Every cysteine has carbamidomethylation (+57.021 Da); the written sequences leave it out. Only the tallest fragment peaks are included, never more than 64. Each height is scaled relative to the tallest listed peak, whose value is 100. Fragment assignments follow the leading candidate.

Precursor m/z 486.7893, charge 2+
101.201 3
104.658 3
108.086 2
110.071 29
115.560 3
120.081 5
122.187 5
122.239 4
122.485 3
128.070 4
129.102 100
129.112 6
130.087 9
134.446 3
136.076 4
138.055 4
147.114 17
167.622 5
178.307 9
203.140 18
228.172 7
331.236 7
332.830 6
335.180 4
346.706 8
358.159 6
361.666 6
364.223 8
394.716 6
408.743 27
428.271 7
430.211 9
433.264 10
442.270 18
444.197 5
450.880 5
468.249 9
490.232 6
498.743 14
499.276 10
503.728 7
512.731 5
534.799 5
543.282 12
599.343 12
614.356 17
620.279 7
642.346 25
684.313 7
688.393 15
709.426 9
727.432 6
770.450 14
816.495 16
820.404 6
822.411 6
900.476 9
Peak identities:
203.140,y2+ +LA
331.236,y3+ +K
688.393,y6+ +EEV
816.495,y7+ +K
408.743,y7++
543.282,b5+
642.346,b6+ +V
770.450,b7+ +K
442.270,b8++ +L
433.264,b8-H2O++
129.102,a2+
614.356,a6+
228.172,internal VK
Sequence: GVKEEVKLA (confident)
Mods: none; Molecular formula: C43H77N11O14; Mass error: -1.1 ppm; Share of listed intensity explained: 48%; Bond coverage: 6 of 8; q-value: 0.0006; Protein match: Histone deacetylase 1 (HDAC1, Q13547); Species: Homo sapiens; Neutral mass: 971.564 Da

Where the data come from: The sample was prepared from Homo sapiens. Sample conditions: strain: HEK293T; material: cell lysate immunoprecipitate; genotype: Flag-DCLK1 overexpression; extract: co-immunoprecipitation. enzyme=trypsin. Mass spectrometer Q Exactive Plus, fragmentation HCD.